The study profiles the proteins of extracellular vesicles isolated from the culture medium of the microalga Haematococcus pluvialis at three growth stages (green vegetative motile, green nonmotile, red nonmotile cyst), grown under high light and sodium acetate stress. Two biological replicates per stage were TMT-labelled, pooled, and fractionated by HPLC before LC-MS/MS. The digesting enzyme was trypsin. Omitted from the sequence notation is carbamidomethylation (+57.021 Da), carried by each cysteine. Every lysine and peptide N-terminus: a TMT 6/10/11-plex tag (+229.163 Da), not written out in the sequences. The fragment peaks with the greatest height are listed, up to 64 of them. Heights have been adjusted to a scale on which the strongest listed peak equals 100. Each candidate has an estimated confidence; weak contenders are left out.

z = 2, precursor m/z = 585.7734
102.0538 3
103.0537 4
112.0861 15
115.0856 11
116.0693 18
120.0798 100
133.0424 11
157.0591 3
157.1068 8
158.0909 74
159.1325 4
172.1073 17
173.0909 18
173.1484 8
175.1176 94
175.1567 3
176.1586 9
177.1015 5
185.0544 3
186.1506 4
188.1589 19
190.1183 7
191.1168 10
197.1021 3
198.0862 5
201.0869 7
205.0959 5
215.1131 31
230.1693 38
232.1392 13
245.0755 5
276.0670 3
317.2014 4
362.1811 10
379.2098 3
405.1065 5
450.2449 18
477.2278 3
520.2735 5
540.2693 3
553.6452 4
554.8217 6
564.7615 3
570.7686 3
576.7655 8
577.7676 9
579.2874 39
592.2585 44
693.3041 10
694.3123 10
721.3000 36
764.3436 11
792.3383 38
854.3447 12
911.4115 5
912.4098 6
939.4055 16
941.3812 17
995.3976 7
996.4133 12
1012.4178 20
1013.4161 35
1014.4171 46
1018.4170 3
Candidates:
1) SCDEAFGR, 99%
Mods: only the fixed ones
Formula: C45[13C]4H76N13[15N]O17S
Bond coverage: 7 of 7
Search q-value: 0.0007
Precursor neutral mass: 1169.532 Da
Residues whose order the peaks leave open: none
Fragment ions: 102.0538 (immonium E), 112.0861 (immonium R-NH3), 120.0798 (immonium F), 133.0424 (immonium C(cam)), 157.1068 (y1-H2O), 158.0909 (y1-NH3), 173.0909 (EA-CO internal), 175.1176 (y1), 177.1015 (FG-CO internal), 201.0869 (EA internal), 205.0959 (FG internal), 215.1131 (y2-NH3), 230.1693 (cleaved tag), 232.1392 (y2), 245.0755 (DE internal), 317.2014 (b1), 362.1811 (y3-NH3), 379.2098 (y3), 405.1065 (CDE internal), 450.2449 (y4), 477.2278 (b2), 576.7655 (precursor-H2O++), 579.2874 (y5), 592.2585 (b3), 693.3041 (a4), 694.3123 (y6), 721.3000 (b4), 764.3436 (a5), 792.3383 (b5), 854.3447 (y7), 911.4115 (a6), 912.4098 (a6 isotope), 939.4055 (b6)